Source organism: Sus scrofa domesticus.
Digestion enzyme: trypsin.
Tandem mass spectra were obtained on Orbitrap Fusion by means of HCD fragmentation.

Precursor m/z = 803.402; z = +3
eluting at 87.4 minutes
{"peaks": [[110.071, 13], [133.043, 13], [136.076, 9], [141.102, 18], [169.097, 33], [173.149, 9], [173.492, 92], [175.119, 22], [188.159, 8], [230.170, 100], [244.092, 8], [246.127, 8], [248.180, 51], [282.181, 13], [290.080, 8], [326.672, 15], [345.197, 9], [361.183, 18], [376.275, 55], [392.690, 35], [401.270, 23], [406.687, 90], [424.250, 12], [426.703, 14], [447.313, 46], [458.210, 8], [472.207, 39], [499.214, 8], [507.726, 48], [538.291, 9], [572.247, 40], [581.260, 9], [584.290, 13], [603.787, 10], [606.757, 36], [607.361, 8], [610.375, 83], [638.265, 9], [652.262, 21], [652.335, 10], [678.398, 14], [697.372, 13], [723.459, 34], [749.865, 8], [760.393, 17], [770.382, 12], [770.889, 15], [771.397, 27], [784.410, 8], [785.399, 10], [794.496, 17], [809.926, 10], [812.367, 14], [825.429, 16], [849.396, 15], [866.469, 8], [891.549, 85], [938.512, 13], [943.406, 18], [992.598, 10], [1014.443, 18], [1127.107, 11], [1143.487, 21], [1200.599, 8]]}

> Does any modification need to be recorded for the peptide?
Yes; a TMT 6/10/11-plex tag on the N-terminus, carbamidomethylation on H1, carbamidomethylation on C4, carbamidomethylation on C8 and a TMT 6/10/11-plex tag on K16.

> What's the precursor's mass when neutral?
(m/z − 1.00728) × 3 = 2407.184 Da.

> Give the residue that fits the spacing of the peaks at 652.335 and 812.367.
The spacing of 160.032 matches cysteine (C) with carbamidomethylation, whose residue mass is 160.031.

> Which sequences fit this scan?
(tmt)-H(cam)NNC(cam)MAEC(cam)LTPAIYAK(tmt)
Confidence: 90%

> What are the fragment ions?
230.17: tag ion, 406.69: b4(2+), 891.55: y6, 610.38: y3, 376.28: y1, 507.73: b6(2+), 447.31: y2, 572.25: b7(2+), 472.21: b5(2+), 723.46: y4, 169.10: int. PA, 652.26: b8(2+), 1143.49: b7, 1014.44: b6, 141.10: int. PA-28, 943.41: b5, 794.50: y5, 326.67: b3(2+), 812.37: b4, 110.07: imm H, 282.18: int. PAI, 133.04: imm C(cam), 424.25: b1, 652.34: b3, 992.60: y7, 538.29: b2, 136.08: imm Y, 499.21: b6-17(2+), 290.08: int. EC(cam)

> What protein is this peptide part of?
Creatine kinase S-type, mitochondrial (CKMT2, A0A8D0TDG9), residues 136 to 151 (shared; other genes: 1).

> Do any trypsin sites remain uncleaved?
There are none.

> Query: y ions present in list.
y1, y2, y3, y4, y5, y6 and y7.

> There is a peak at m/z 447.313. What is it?
Ion: y2. m/z: 447.313. Corresponds to the last 2 residues (AK), charge 1+.